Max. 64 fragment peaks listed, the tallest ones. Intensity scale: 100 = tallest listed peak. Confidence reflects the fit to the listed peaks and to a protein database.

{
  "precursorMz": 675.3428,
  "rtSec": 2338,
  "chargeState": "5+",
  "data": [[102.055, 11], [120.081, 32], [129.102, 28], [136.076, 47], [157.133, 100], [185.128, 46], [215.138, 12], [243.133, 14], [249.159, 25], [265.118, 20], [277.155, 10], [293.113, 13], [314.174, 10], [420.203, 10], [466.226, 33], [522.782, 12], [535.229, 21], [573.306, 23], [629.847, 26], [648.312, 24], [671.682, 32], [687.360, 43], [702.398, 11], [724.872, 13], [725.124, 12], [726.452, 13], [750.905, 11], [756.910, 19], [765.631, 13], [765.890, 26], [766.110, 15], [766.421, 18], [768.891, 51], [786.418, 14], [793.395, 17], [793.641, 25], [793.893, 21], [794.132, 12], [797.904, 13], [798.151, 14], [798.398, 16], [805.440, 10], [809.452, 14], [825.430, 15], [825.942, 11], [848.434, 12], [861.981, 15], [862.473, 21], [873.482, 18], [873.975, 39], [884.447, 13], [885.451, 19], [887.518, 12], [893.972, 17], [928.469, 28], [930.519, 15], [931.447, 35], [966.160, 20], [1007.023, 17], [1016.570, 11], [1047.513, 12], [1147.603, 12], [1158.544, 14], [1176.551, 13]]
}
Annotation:
420.203,y3
535.229,y4
648.312,y5
931.447,y7
466.226,y7^2
750.905,y12^2
786.418,y13^2
893.972,y15^2
1007.023,y17^2
671.682,y17^3
885.451,y23^3
928.469,y24^3
966.160,y25^3
185.128,b2
314.174,b3
793.893,b14^2
157.133,a2
102.055,E immonium
136.076,Y immonium
Proposed peptide: ALEYLEIARDADPESQAAKKLEPWIDNMR
Confidence in the match: 0.90
Modified residues: none
Chemical formula: C148H234N40O48S
Monoisotopic mass: 3371.6820 Da
Precursor mass error: -1.3 ppm
Explained intensity: 39%
Cleavages seen: 13 of 28
From protein: Thioredoxin domain (Amuc_1841, B2UN47)
Location: 279-307
Measured neutral mass: 3371.678 Da

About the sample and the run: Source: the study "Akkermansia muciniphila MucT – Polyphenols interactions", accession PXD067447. The origin of the sample is Akkermansia muciniphila ATCC BAA-835. Experimental condition: strain: MucT (ATCC BAA-835); material: cells; medium: basal medium; treatment: vehicle control; time: 21 h. Cleavage enzyme: trypsin. Recorded with HCD fragmentation (instrument: Orbitrap Exploris 480).